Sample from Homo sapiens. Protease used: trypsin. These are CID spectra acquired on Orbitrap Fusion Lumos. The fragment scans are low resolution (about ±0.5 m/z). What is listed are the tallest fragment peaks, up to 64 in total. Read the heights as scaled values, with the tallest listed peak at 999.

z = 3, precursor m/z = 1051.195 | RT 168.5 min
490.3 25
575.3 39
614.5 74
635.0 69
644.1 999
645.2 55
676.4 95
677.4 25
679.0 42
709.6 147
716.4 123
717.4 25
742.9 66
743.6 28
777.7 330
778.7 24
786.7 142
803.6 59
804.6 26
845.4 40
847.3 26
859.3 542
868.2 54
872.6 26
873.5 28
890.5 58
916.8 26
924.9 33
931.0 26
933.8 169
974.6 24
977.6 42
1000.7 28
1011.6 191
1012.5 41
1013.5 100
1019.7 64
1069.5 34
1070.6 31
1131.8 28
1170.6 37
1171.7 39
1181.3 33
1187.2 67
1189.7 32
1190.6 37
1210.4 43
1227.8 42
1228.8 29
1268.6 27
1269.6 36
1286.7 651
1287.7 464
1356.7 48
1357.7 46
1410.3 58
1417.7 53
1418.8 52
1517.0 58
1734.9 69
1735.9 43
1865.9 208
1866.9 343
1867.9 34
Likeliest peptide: [+229.1629]-TLMTPVQNLEQSYMPPDSSSPENK[+229.1629] (prob. 99%)
Mods: a TMT 6/10/11-plex tag on the N-terminus and a TMT 6/10/11-plex tag on K24; Share of listed intensity explained: 74%; Measured neutral mass: 3150.563 Da
What each peak is:
| m/z | ion |
|---|---|
| 644.1 | y10^2 |
| 1286.7 | y10 |
| 859.3 | b13-H2O^2 |
| 1287.7 | y10 13C |
| 777.7 | b12-H2O^2 |
| 1865.9 | b14 |
| 933.8 | b14^2 |
| 709.6 | y11^2 |
| 786.7 | b12^2 |
| 716.4 | y4 |
| 676.4 | b4 |
| 1734.9 | b13 |
| 1019.7 | y16^2 |
| 803.6 | y5 |
| 890.5 | y6 |
| 868.2 | b13^2 |
| 1417.7 | y11 |
| 1418.8 | y11 13C |
| 1356.7 | b10 |
| 1357.7 | b10 13C |
| 1735.9 | b13 13C |
| 1227.8 | b9 |
| 977.6 | y7 |
| 1171.7 | y9-H2O |
| 575.3 | b3 |
| 1269.6 | y10-NH3 |
| 1189.7 | y9 |
| 1228.8 | b9 13C |
| 873.5 | y6-NH3 |
| 1000.7 | b7 |
| 1268.6 | y10-H2O |
| 804.6 | y5 13C |
| 717.4 | y4 13C |
| 490.3 | y2 |
| 677.4 | b4 13C |